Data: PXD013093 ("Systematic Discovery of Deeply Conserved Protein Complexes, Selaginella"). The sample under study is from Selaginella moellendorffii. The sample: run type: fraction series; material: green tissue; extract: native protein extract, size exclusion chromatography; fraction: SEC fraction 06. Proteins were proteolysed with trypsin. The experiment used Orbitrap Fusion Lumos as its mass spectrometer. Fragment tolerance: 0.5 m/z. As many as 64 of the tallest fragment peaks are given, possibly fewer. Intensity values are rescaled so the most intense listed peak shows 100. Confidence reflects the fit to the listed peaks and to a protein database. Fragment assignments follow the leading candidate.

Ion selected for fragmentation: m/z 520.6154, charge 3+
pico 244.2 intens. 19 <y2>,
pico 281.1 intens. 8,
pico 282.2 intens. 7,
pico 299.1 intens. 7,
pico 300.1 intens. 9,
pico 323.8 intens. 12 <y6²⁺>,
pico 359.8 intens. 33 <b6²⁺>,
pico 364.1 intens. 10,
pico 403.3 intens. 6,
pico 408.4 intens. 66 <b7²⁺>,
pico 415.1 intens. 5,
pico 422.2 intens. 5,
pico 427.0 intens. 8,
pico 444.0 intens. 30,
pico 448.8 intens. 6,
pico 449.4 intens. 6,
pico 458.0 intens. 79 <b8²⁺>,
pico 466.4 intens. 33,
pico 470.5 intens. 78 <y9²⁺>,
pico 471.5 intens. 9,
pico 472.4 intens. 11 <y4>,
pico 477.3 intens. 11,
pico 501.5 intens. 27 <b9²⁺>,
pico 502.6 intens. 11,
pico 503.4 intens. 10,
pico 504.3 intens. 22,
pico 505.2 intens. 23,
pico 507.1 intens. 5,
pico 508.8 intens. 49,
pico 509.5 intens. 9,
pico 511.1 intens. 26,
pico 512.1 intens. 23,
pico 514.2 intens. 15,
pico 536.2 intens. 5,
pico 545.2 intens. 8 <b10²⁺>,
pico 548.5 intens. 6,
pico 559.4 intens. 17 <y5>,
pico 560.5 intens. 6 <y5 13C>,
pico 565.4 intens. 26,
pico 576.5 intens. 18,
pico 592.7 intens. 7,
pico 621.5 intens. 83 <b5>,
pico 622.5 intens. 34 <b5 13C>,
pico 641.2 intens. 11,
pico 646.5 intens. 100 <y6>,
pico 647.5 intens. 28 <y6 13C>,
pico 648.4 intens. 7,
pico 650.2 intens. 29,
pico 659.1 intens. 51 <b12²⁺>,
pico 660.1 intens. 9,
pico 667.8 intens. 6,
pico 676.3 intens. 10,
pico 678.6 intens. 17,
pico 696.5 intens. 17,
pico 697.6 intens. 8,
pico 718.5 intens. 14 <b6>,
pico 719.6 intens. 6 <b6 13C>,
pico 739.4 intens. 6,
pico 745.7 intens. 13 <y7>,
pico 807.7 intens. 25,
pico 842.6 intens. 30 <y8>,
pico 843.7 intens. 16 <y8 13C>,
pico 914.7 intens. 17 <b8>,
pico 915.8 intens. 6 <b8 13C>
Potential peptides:
* KLESYPPVSSLDPK: 0.99
Molecular formula: C71H114N16O23
Theoretical neutral mass: 1558.8243 Da
Precursor mass error: +0.1 ppm
Bonds covered: 7 of 13
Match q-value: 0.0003
Stretches of unproven order: K1-Y5, L11-D12, P13-K14